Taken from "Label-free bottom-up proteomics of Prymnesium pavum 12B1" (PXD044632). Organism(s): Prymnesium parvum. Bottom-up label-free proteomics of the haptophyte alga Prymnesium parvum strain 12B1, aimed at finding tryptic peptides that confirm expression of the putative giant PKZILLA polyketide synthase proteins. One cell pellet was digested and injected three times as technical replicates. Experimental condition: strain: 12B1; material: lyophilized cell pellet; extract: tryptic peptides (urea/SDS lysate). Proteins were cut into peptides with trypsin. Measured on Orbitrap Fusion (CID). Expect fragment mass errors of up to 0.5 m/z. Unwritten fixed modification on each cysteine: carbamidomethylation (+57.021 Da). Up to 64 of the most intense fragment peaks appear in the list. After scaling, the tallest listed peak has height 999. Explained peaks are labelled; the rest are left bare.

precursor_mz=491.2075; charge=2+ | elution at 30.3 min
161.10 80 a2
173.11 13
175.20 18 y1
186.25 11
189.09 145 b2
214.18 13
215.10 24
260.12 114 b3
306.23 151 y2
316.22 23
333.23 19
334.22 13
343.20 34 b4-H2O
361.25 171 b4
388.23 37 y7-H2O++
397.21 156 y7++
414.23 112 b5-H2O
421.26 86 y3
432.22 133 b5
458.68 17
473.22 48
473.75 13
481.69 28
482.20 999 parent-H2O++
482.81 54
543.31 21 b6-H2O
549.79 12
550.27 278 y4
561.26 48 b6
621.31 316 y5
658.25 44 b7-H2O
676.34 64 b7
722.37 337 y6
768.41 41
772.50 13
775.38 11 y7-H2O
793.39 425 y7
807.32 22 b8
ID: GMATAEDMR (confidence 0.99)
Mods: none; Formula: C37H64N12O15S2; Monoisotopic mass: 980.4056 Da; Error: -5.2 ppm; Matched intensity: 92%; Bonds covered: 7 of 8; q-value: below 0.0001; Neutral mass: 980.400 Da; Order not fixed by the main ion series: G1-M2